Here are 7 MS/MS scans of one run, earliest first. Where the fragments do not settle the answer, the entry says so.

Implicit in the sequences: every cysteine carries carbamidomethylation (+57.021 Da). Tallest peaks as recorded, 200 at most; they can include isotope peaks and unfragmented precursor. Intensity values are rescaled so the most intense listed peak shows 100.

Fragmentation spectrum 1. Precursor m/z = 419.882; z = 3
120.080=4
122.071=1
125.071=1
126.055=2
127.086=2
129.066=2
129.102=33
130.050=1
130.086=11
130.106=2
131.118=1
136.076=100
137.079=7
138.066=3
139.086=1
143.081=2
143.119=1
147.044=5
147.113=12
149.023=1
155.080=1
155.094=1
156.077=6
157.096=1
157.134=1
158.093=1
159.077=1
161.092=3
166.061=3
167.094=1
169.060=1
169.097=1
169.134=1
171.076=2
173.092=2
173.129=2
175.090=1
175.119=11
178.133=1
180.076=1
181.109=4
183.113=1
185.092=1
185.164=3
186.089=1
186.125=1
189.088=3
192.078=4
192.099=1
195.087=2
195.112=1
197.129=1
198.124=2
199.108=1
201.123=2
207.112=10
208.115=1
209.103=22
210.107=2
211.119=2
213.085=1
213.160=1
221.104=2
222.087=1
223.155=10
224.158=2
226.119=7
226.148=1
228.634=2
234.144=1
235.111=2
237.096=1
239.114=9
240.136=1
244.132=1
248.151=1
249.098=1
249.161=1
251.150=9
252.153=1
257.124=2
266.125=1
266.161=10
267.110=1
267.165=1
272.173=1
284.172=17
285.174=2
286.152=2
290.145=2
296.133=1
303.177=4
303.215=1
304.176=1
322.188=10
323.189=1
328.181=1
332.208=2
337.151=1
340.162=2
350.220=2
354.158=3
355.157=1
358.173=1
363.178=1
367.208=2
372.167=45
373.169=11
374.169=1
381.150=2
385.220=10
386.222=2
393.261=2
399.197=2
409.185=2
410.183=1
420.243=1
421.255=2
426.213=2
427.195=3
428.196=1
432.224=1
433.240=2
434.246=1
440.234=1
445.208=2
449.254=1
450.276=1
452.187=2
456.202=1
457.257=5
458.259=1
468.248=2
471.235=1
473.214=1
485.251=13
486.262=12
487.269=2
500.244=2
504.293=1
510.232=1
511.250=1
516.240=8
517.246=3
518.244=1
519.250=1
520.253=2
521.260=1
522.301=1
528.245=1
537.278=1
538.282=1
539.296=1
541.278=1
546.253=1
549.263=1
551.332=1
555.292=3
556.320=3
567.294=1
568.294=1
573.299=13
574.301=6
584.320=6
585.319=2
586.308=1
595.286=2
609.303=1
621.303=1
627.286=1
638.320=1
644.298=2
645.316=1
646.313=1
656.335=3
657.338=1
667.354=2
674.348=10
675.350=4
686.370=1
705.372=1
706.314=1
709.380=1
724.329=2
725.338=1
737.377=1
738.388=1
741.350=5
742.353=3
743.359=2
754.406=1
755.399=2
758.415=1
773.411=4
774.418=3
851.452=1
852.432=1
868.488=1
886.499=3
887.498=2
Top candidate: unknown
Some peaks fit a peptide that may have been co-isolated: YAHIVTSTTHK/3 at m/z 419.89, with y1 = 147.113 | y2 = 284.172 | b3 = 372.167 | y3 = 385.220 | b4 = 485.251 | y5 = 573.299 | b5 = 584.320 | y6 = 674.348 | y7 = 773.411 | y8 = 886.499

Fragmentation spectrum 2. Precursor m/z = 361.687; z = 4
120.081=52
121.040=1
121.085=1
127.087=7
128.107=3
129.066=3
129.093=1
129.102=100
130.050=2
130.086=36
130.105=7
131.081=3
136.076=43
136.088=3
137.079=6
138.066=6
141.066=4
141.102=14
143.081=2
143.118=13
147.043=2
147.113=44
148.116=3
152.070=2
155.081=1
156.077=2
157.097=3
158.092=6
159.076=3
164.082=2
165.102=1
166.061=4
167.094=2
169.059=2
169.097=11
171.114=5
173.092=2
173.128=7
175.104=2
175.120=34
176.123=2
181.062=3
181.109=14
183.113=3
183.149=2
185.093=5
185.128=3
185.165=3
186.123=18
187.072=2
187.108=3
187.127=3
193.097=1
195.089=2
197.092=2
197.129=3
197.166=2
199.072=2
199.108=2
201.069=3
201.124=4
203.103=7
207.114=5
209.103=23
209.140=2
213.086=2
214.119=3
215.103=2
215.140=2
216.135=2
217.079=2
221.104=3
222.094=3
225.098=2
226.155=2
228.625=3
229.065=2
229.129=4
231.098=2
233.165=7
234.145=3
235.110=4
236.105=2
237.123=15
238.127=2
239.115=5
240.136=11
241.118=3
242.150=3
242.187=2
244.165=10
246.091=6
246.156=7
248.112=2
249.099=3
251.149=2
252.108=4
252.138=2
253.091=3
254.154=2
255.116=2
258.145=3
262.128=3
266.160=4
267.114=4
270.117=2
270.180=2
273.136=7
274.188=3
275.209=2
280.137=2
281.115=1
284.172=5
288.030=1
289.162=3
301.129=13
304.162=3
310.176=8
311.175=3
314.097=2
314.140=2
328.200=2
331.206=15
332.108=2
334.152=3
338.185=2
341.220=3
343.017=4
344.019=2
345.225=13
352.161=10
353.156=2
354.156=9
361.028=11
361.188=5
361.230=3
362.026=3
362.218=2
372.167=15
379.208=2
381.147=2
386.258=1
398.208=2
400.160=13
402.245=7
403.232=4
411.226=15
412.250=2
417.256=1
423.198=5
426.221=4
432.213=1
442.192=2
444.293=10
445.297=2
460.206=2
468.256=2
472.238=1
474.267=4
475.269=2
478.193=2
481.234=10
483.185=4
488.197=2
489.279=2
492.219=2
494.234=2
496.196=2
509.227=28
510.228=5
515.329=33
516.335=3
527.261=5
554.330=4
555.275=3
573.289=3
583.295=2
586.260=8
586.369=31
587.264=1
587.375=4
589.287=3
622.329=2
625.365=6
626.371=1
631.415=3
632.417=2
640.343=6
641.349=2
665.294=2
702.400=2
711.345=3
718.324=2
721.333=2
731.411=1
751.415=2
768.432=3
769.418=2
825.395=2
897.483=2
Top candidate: MNVTTEKIENHK
Reliability: 65%
Lower-ranked matches: another sequence or form, probability 35%
Annotation: y1-H2O = 129.102 | y1 = 147.113 | y1-NH3 = 130.086 | y1-H2O+i = 130.105 | y5 = 640.343 | b2 = 246.091 | y4 = 527.261 | y2 = 284.172 | y2-H2O = 266.160 | y5^3 = 214.119 | y1+i = 148.116 | y6 = 768.432 | y5-H2O = 622.329 | y7 = 897.483 | b2-NH3 = 229.065 | y5+i = 641.349 | y6-NH3 = 751.415

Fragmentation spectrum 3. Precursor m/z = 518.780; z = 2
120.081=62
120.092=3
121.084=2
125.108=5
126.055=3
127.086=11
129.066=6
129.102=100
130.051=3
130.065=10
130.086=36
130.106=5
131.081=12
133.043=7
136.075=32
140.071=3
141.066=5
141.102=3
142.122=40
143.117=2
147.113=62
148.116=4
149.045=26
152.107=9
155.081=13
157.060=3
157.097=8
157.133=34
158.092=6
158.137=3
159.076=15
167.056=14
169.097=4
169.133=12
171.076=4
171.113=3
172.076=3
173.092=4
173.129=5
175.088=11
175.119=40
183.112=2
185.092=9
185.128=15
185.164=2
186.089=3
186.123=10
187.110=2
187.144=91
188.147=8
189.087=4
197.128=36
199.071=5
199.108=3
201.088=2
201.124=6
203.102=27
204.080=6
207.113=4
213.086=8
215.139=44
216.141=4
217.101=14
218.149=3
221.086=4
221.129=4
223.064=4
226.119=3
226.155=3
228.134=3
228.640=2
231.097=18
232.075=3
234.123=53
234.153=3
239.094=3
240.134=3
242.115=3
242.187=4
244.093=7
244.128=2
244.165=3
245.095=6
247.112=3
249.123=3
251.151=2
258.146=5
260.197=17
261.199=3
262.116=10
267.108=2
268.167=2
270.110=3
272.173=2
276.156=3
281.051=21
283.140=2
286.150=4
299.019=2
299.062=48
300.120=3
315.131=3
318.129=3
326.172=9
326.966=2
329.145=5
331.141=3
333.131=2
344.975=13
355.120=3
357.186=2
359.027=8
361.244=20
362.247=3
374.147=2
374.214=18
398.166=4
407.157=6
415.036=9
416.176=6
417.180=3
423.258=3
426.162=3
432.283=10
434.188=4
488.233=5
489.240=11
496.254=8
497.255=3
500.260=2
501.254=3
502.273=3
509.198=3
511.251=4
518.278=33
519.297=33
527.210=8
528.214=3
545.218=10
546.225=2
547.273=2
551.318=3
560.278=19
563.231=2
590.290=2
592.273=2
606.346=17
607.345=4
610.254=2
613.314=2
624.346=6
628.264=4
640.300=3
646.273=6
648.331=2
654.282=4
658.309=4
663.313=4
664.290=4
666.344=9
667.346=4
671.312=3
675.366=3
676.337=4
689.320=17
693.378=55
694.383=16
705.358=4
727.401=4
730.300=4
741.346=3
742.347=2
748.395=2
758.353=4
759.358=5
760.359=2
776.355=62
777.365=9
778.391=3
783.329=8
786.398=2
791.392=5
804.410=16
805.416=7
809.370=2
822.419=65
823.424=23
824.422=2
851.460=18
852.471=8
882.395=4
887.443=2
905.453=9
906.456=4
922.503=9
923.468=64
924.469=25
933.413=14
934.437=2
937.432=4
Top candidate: ITESSSATLK
Reliability: 99%
PTMs: none
Elemental formula: C43H77N11O18
Calculated mass: 1035.5448 Da
Matched intensity: 37%
Annotation: y1-H2O = 129.102 | a2 = 187.144 | y8 = 822.419 | y9 = 923.468 | y1 = 147.113 | y7 = 693.378 | b2 = 215.139 | b2-H2O = 197.128 | y1-NH3 = 130.086 | y9+i = 924.469 | y8+i = 823.424 | y3 = 361.244 | y2 = 260.197 | y6 = 606.346 | y8-H2O = 804.410 | y7+i = 694.383 | y4 = 432.283 | y9-H2O = 905.453 | b3-H2O = 326.172 | a2+i = 188.147 | y8-H2O+i = 805.416 | b8-H2O = 759.358 | y6+i = 607.345 | y9-H2O+i = 906.456 | y1+i = 148.116 | b7-H2O = 658.309 | y2-H2O = 242.187 | b2+i = 216.141 | TES internal = 318.129 | y3+i = 362.247 | TES-H2O internal = 300.120 | y7-H2O = 675.366 | y2+i = 261.199 | y8+2i = 824.422 | b8-H2O+i = 760.359
Another precursor seems to contribute: NFSEADAQR/2 at m/z 519.24, with y1 = 175.119 | b2 = 262.116 | y3 = 374.214 | y4 = 489.240 | y5 = 560.278 | y6 = 689.320 | y7 = 776.355

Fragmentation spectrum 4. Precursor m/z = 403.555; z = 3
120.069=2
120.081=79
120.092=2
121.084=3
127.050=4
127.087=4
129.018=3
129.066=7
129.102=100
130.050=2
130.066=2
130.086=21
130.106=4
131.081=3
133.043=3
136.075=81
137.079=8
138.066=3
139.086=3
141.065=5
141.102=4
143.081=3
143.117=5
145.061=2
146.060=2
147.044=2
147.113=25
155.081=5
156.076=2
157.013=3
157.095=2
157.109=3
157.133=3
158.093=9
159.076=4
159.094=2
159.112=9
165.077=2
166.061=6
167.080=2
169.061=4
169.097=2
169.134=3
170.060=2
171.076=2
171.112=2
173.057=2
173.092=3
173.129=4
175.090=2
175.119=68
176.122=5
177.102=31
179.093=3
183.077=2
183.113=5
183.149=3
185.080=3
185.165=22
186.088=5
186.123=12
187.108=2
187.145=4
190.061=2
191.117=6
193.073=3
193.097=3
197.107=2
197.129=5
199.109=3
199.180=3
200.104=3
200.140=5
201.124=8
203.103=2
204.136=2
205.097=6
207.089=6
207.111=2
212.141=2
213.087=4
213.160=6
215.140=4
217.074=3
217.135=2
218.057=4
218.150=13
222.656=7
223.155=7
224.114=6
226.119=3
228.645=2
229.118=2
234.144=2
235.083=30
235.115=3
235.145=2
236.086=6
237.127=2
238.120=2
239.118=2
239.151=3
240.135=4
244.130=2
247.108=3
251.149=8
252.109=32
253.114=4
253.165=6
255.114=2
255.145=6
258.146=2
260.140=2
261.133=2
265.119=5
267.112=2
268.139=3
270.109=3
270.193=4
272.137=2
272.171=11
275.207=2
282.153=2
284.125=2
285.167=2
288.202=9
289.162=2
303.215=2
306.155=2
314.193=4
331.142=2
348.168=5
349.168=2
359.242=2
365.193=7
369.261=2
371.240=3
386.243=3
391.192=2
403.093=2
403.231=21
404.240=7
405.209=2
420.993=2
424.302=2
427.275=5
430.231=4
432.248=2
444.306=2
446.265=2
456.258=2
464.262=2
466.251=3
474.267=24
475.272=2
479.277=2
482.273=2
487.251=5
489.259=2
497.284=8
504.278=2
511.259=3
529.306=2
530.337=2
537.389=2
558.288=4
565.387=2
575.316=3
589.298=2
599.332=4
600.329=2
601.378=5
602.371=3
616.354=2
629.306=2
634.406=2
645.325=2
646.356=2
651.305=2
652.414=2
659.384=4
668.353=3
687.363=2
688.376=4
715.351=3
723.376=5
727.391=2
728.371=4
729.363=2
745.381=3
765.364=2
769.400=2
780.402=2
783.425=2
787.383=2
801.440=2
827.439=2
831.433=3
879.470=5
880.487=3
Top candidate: NHLVEGDLRR
Reliability: 50%
Lower-ranked matches: another sequence or form, probability 50%
Annotation: y1 = 175.119 | b2 = 252.109 | b2-NH3 = 235.083 | y1-NH3 = 158.093 | b3 = 365.193 | y3^2 = 222.656 | b2-NH3+i = 236.086 | a2 = 224.114 | b3-NH3 = 348.168 | y3-NH3 = 427.275 | y1+i = 176.122 | y5-NH3 = 599.332 | y6-NH3 = 728.371 | b2+i = 253.114 | y2-NH3 = 314.193 | y1-H2O = 157.109 | y1-NH3+i = 159.094 | y3 = 444.306 | b3-NH3+i = 349.168 | y7-NH3 = 827.439 | b4 = 464.262 | y5 = 616.354 | y6-H2O = 727.391 | y8^2 = 479.277

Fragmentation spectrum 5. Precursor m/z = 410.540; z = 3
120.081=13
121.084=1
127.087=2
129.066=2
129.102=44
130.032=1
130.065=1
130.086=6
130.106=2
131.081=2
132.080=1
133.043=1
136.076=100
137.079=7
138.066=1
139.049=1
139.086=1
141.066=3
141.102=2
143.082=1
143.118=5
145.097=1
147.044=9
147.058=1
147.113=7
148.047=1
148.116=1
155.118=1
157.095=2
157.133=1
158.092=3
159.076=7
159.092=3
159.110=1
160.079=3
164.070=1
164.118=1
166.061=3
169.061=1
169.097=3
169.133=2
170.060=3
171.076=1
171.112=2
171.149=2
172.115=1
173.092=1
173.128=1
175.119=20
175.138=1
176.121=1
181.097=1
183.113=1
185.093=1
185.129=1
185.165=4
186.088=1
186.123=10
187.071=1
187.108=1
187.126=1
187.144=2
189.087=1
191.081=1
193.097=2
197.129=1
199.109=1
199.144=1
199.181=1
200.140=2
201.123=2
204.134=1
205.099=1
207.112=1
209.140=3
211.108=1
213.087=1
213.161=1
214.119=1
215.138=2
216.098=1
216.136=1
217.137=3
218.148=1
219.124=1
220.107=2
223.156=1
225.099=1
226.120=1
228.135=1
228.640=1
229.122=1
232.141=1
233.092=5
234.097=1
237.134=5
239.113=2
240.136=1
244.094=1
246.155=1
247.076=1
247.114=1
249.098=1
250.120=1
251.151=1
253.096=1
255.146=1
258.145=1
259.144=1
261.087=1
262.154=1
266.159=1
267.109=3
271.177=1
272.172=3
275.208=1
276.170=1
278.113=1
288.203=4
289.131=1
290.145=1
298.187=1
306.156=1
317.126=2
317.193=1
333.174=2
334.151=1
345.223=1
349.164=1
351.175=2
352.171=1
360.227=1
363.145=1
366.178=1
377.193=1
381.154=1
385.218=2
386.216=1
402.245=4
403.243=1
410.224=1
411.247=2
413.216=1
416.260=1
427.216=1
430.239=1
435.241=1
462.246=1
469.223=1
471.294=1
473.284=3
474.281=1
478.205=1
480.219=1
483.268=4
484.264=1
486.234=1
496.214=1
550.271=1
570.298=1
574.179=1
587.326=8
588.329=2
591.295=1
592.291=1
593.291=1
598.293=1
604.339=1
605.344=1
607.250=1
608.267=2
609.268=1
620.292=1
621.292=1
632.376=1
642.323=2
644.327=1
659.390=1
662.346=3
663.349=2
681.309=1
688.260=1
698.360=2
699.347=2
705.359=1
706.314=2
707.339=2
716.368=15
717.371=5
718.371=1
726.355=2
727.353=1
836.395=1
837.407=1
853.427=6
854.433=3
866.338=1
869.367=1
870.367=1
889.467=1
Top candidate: YNVHENANLR
Reliability: 99%
PTMs: none
Elemental formula: C52H80N18O17
Calculated mass: 1228.5949 Da
Matched intensity: 45%
Annotation: imm(Y) = 136.076 | y1 = 175.119 | y6 = 716.368 | NV-CO internal = 186.123 | y5 = 587.326 | imm(Y)+i = 137.079 | y7 = 853.427 | VH internal = 237.134 | y6+i = 717.371 | y2 = 288.203 | y3 = 402.245 | y1-NH3 = 158.092 | HE internal = 267.109 | y4 = 473.284 | y7+i = 854.433 | VH-CO internal = 209.140 | y5+i = 588.329 | y3-NH3 = 385.218 | y6-NH3 = 699.347 | NVH internal = 351.175 | y6-H2O = 698.360 | HE-CO internal = 239.113 | NL-CO internal = 200.140 | y1+i = 176.121 | b2 = 278.113 | NA internal = 186.088 | y5-NH3 = 570.298 | y2-NH3 = 271.177 | b2-NH3 = 261.087 | HE-H2O internal = 249.098 | VHE internal = 366.178 | NANL internal = 413.216 | y7-NH3 = 836.395 | HEN internal = 381.154 | NV internal = 214.119 | y6+2i = 718.371 | y7^2 = 427.216 | EN internal = 244.094 | NL internal = 228.135 | EN-CO internal = 216.098 | NV-CO internal+i = 187.126 | NVHE internal = 480.219 | a2 = 250.120

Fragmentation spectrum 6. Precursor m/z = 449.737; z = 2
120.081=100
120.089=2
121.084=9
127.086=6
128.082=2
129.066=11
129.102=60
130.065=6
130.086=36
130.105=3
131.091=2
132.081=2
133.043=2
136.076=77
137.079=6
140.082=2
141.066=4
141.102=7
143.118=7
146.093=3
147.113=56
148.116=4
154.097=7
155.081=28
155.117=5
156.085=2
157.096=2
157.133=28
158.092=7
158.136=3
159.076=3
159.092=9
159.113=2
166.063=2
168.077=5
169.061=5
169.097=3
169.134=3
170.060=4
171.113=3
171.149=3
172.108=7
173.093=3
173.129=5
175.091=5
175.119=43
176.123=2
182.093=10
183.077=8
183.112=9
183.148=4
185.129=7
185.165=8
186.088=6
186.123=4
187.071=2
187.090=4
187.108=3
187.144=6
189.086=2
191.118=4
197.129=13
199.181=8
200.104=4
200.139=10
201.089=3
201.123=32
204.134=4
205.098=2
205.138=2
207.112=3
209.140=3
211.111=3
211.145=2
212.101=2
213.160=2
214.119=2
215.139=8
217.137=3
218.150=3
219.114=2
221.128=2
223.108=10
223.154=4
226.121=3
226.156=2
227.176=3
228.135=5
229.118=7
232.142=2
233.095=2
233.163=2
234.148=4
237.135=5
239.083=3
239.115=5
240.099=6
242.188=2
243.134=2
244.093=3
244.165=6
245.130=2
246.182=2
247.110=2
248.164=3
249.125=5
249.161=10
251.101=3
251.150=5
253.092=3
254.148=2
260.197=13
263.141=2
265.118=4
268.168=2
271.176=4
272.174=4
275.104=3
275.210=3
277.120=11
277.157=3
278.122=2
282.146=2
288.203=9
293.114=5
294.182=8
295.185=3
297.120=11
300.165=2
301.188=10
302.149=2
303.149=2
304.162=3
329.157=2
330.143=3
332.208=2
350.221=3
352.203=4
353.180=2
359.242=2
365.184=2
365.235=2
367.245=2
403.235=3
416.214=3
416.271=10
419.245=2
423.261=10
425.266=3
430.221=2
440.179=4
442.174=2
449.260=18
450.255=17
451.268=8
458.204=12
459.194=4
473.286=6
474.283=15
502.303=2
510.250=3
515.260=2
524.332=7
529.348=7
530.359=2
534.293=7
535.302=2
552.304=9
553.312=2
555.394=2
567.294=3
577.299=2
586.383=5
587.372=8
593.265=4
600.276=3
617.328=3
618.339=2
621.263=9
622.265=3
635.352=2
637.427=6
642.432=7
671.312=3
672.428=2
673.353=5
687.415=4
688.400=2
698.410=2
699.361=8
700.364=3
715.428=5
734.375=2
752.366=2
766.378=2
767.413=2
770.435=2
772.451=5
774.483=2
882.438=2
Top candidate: QAFEYLK
Reliability: 85%
Lower-ranked matches: another sequence or form, probability 15%
PTMs: none
Elemental formula: C43H63N9O12
Calculated mass: 897.4596 Da
Matched intensity: 35%
Annotation: imm(F) = 120.081 | imm(Y) = 136.076 | y1-H2O = 129.102 | y1 = 147.113 | y1-NH3 = 130.086 | y2 = 260.197 | b4-H2O = 458.204 | b2-H2O = 182.093 | y3 = 423.261 | b5-H2O = 621.263 | y4 = 552.304 | imm(F)+i = 121.084 | b2-NH3 = 183.077 | y4-H2O = 534.293 | a2 = 172.108 | imm(Y)+i = 137.079 | FEY internal = 440.179 | b2 = 200.104 | y1+i = 148.116 | b5-H2O+i = 622.265 | y1-H2O+i = 130.105 | b3-NH3 = 330.143 | y4+i = 553.312 | y2-H2O = 242.188 | y1-NH3+i = 131.091 | b6 = 752.366

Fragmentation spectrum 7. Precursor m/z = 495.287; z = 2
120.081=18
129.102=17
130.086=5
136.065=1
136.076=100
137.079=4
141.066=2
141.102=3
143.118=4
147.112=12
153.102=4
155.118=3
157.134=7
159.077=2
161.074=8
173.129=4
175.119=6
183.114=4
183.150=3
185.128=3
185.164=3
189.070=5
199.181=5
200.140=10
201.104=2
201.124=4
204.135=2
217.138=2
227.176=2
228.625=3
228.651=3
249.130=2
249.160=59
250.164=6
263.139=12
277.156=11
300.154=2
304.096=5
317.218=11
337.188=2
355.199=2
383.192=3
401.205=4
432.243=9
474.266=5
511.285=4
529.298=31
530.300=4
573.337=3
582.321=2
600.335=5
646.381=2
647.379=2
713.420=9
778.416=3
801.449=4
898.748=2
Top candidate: YILAPDGLK
Reliability: 95%
PTMs: none
Elemental formula: C47H76N10O13
Calculated mass: 988.5593 Da
Matched intensity: 68%
Annotation: imm(Y) = 136.076 | a2 = 249.160 | y5 = 529.298 | y1-H2O = 129.102 | y1 = 147.112 | b2 = 277.156 | y3 = 317.218 | y7 = 713.420 | y4 = 432.243 | LA-CO internal = 157.134 | a2+i = 250.164 | y1-NH3 = 130.086 | y6 = 600.335 | IL-CO internal = 199.181 | y5-H2O = 511.285 | imm(Y)+i = 137.079 | y5+i = 530.300 | LA internal = 185.128 | PDGL internal = 383.192 | IL internal = 227.176 | y6-H2O = 582.321

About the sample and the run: Digestion was done with trypsin. Instrument and fragmentation method: Q Exactive HF, HCD.